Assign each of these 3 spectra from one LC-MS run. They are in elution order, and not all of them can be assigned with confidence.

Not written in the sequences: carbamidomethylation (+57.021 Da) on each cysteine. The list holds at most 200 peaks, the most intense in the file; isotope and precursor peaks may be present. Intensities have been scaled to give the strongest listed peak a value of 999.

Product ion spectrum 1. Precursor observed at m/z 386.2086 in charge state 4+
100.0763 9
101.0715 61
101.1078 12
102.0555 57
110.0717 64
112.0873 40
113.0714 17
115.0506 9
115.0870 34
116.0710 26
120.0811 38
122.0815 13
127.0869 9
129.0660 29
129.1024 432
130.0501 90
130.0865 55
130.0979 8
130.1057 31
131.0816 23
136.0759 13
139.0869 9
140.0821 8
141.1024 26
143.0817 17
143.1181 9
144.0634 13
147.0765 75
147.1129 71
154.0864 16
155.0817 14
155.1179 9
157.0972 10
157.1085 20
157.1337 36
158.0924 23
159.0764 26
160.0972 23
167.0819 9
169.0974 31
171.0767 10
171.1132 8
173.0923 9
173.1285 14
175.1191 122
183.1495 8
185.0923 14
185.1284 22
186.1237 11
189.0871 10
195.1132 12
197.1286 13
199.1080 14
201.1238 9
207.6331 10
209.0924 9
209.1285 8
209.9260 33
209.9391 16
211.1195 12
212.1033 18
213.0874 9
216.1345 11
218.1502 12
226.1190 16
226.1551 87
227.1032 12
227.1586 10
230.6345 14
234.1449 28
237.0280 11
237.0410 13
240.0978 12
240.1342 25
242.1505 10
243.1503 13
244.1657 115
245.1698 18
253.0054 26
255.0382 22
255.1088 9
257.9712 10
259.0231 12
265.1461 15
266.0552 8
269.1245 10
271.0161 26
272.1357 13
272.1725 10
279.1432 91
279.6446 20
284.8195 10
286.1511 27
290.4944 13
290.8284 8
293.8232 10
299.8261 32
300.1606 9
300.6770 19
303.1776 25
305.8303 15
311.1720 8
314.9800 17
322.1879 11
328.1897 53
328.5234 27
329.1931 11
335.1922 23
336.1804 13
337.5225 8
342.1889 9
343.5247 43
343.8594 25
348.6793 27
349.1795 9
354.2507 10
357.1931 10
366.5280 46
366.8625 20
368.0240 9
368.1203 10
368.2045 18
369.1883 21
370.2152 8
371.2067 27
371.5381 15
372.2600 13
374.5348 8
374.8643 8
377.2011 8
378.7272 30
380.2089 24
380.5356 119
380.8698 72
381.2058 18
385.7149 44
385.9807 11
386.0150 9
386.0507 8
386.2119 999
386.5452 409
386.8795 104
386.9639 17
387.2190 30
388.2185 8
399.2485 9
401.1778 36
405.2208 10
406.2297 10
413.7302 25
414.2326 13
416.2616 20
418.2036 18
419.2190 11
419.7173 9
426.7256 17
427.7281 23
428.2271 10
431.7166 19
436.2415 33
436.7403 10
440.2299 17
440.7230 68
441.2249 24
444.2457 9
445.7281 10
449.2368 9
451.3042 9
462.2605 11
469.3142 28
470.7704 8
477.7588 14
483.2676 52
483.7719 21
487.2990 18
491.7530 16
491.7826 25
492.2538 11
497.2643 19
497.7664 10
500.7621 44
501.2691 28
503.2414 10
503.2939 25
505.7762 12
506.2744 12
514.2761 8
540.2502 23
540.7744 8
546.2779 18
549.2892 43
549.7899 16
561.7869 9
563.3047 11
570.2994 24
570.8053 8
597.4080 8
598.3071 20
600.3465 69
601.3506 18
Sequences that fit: {"KKPPTSGGSGGGGGLAGR as its M+1 isotope": "70%"}
Peak assignments: 175.1191 = y1 +R, 303.1776 = y3 +AG, 416.2616 = y4 +L, 129.1024 = b2^2 +KK, 354.2507 = b3 +P, 451.3042 = b4 +P, 226.1551 = b4^2, 477.7588 = b11^2, 157.1085 = y1-H2O, 158.0924 = y1-NH3, 286.1511 = y3-NH3, 570.2994 = y7-NH3, 497.2643 = b12-H2O^2, 101.1078 = a1, 514.2761 = parent^3, 242.1505 = internal GLA, 112.0873 = Imm-R-NH3, 497.7664 = b12-H2O^2 iso1

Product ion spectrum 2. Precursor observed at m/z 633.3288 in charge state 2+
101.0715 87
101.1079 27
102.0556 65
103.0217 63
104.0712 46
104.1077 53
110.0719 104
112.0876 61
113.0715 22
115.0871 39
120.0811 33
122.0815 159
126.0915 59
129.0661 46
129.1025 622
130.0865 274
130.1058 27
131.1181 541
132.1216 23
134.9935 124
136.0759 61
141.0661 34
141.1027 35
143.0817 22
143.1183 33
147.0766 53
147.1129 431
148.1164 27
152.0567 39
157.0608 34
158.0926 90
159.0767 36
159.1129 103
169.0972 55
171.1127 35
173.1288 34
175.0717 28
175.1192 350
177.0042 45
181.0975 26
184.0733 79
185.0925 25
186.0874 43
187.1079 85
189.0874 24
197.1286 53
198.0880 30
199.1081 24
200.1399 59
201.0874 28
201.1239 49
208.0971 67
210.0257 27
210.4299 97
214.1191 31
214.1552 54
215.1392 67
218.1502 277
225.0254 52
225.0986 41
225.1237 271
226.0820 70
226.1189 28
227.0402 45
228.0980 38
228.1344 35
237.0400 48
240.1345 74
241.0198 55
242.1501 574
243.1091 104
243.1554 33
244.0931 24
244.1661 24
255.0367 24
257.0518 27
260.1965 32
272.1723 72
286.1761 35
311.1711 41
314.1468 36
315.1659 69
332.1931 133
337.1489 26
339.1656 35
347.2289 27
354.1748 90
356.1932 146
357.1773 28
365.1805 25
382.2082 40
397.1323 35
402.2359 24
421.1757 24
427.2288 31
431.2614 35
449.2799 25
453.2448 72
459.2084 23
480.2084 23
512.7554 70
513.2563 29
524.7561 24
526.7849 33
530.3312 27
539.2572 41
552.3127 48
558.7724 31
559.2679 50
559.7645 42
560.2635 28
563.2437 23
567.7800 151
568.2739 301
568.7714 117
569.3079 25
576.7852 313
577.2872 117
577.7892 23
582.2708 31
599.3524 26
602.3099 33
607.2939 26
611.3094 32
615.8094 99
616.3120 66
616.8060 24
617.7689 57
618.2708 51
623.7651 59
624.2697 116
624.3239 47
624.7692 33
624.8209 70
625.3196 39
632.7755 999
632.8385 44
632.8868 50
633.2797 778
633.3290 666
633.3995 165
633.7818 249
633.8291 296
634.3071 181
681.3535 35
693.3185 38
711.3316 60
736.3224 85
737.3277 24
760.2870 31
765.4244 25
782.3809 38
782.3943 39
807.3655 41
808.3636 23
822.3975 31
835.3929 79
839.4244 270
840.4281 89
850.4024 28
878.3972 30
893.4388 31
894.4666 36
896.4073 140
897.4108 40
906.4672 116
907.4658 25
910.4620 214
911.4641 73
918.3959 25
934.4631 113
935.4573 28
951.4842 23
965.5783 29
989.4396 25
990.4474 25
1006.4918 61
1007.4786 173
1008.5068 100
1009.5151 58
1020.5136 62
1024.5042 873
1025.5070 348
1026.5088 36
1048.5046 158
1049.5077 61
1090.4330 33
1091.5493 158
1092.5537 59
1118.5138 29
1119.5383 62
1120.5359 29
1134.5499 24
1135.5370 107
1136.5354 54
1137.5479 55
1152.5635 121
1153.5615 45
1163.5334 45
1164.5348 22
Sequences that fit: {"IQNAGTEVVNAK, carrying a sodium ion in place of a proton (+21.982 Da) at an undetermined site": "90%"}
Peak assignments: 147.1129 = y1 +K, 218.1502 = y2 +A, 332.1931 = y3 +N, 431.2614 = y4 +V, 530.3312 = y5 +V, 681.3535 = y6 +E(+21.98), 839.4244 = y8 +GT, 910.4620 = y9 +A, 1024.5042 = y10 +N, 512.7554 = y10^2, 1152.5635 = y11 +Q, 576.7852 = y11^2, 242.1501 = b2 +IQ, 356.1932 = b3 +N, 427.2288 = b4 +A, 736.3224 = b7 +GTE(+21.98), 835.3929 = b8 +V, 934.4631 = b9 +V, 1048.5046 = b10 +N, 1119.5383 = b11 +A, 129.1025 = y1-H2O, 130.0865 = y1-NH3, 200.1399 = y2-H2O, 201.1239 = y2-NH3, 315.1659 = y3-NH3, 822.3975 = y8-NH3, 893.4388 = y9-NH3, 1006.4918 = y10-H2O, 1007.4786 = y10-NH3, 1134.5499 = y11-H2O, 1135.5370 = y11-NH3, 567.7800 = y11-H2O^2, 225.1237 = b2-NH3, 339.1656 = b3-NH3, 568.2739 = b6-NH3, 214.1552 = a2, 906.4672 = a9, 1020.5136 = a10, 1091.5493 = a11, 624.3239 = parent-H2O^2, 633.3290 = parent^2, 129.0661 = internal AG, 141.0661 = internal GT-H2O, 158.0926 = internal NA-CO, 159.0767 = internal GT, 186.0874 = internal NA, 214.1191 = internal VN, 243.1091 = internal QN, 314.1468 = internal QNA, 101.0715 = Imm-Q, 101.1079 = Imm-K, 130.1058 = y1-H2O iso1, 148.1164 = y1 iso1, 243.1554 = b2 iso1, 513.2563 = y10^2 iso1, 577.2872 = y11^2 iso1, 577.7892 = y11^2 iso2, 624.8209 = parent-H2O^2 iso1, 625.3196 = parent-H2O^2 iso2, 633.8291 = parent^2 iso1, 737.3277 = b7 iso1, 840.4281 = y8 iso1, 907.4658 = a9 iso1, 911.4641 = y9 iso1, 1025.5070 = y10 iso1, 1026.5088 = y10 iso2, 1049.5077 = b10 iso1, 1092.5537 = a11 iso1, 1120.5359 = b11 iso1, 1136.5354 = y11-NH3 iso1, 1137.5479 = y11-NH3 iso2, 1153.5615 = y11 iso1

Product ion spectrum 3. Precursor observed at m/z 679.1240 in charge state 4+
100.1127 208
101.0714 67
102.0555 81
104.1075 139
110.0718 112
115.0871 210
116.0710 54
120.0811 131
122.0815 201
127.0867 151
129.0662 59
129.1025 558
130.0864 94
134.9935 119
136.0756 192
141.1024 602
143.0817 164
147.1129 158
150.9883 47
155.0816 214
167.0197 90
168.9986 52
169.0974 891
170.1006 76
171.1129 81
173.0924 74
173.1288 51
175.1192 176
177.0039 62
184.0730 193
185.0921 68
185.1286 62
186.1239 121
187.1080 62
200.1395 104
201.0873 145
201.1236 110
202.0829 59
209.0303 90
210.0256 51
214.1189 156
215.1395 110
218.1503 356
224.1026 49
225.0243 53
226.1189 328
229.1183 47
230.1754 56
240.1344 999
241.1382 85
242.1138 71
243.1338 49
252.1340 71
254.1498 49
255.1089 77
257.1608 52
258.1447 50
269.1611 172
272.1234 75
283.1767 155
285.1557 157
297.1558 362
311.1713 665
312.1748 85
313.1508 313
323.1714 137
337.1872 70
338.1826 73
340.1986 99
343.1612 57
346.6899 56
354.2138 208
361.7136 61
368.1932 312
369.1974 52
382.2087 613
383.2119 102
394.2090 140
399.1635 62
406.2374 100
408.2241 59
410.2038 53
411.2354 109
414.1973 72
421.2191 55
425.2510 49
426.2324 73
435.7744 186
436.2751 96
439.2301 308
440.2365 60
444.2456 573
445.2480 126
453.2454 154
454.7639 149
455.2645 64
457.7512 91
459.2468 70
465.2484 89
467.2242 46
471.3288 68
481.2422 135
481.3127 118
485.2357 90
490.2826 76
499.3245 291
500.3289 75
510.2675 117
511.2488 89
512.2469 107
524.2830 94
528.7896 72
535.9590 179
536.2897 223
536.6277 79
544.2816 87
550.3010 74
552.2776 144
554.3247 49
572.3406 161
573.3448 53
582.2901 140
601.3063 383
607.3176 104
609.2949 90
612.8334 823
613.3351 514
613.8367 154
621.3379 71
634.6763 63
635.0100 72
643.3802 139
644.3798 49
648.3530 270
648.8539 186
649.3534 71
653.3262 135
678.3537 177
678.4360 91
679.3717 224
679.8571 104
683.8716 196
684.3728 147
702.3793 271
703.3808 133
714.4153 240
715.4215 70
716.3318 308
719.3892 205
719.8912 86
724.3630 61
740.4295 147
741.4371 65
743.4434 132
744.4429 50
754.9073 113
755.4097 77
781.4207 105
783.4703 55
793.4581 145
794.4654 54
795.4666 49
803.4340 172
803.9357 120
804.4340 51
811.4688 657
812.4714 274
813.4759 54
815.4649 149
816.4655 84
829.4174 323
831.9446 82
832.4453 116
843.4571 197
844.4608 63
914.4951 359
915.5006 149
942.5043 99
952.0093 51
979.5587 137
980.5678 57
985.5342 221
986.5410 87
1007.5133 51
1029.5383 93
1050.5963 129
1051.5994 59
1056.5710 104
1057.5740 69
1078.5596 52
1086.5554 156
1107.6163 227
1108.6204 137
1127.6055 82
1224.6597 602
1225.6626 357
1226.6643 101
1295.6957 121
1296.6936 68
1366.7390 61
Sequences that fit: {"KLASVPSGAPAAGPAAAAPAAAAEAAKPEAK as its M+1 isotope": "99%"}
Peak assignments: 147.1129 = y1 +K, 218.1503 = y2 +A, 444.2456 = y4 +PE, 572.3406 = y5 +K, 643.3802 = y6 +A, 714.4153 = y7 +A, 843.4571 = y8 +E, 914.4951 = y9 +A, 457.7512 = y9^2, 985.5342 = y10 +A, 1056.5710 = y11 +A, 528.7896 = y11^2, 1127.6055 = y12 +A, 1224.6597 = y13 +P, 612.8334 = y13^2, 1295.6957 = y14 +A, 648.3530 = y14^2, 1366.7390 = y15 +A, 683.8716 = y15^2, 719.3892 = y16^2 +A, 754.9073 = y17^2 +A, 803.4340 = y18^2 +P, 535.9590 = y18^3, 831.9446 = y19^2 +G, 634.6763 = y22^3 +PAA, 499.3245 = b5, 740.4295 = b8 +PSG, 811.4688 = b9 +A, 406.2374 = b9^2, 454.7639 = b10^2 +P, 979.5587 = b11 +A, 490.2826 = b11^2, 1050.5963 = b12 +A, 1107.6163 = b13 +G, 832.4453 = b29^3, 129.1025 = y1-H2O, 130.0864 = y1-NH3, 200.1395 = y2-H2O, 201.1236 = y2-NH3, 426.2324 = y4-H2O, 554.3247 = y5-H2O, 942.5043 = y22-H2O^2, 481.3127 = b5-H2O, 361.7136 = b8-H2O^2, 793.4581 = b9-H2O, 471.3288 = a5, 783.4703 = a9, 214.1189 = internal AAA, 224.1026 = internal PSG-H2O, 226.1189 = internal GAP, 240.1344 = internal APA, 242.1138 = internal PSG, 258.1447 = internal ASV, 272.1234 = internal AAE, 285.1557 = internal AAAA, 297.1558 = internal GAPA, 311.1713 = internal APAA, 313.1508 = internal PSGA, 343.1612 = internal AAAE, 382.2087 = internal PAAAA, 394.2090 = internal PAAGP, 410.2038 = internal PSGAP, 465.2484 = internal PAAGPA, 481.2422 = internal PSGAPA, 511.2488 = internal PAAAAE, 102.0555 = Imm-E, 241.1382 = internal APA iso1, 312.1748 = internal APAA iso1, 383.2119 = internal PAAAA iso1, 445.2480 = y4 iso1, 455.2645 = b10^2 iso1, 500.3289 = b5 iso1, 536.2897 = y18^3 iso1, 536.6277 = y18^3 iso2, 573.3448 = y5 iso1, 613.3351 = y13^2 iso1, 613.8367 = y13^2 iso2, 635.0100 = y22^3 iso1, 644.3798 = y6 iso1, 648.8539 = y14^2 iso1, 649.3534 = y14^2 iso2, 684.3728 = y15^2 iso1, 715.4215 = y7 iso1, 719.8912 = y16^2 iso1, 741.4371 = b8 iso1, 755.4097 = y17^2 iso1, 794.4654 = b9-H2O iso1, 795.4666 = b9-H2O iso2, 803.9357 = y18^2 iso1, 804.4340 = y18^2 iso2, 812.4714 = b9 iso1, 813.4759 = b9 iso2, 844.4608 = y8 iso1, 915.5006 = y9 iso1, 980.5678 = b11 iso1, 986.5410 = y10 iso1, 1051.5994 = b12 iso1, 1057.5740 = y11 iso1, 1108.6204 = b13 iso1, 1225.6626 = y13 iso1, 1226.6643 = y13 iso2, 1296.6936 = y14 iso1

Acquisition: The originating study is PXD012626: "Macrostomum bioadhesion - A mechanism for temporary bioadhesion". The sample was taken from Macrostomum lignano. Sample details: strain: DV1. Proteolytic enzyme: trypsin. Which instrument and fragmentation? Q Exactive and HCD.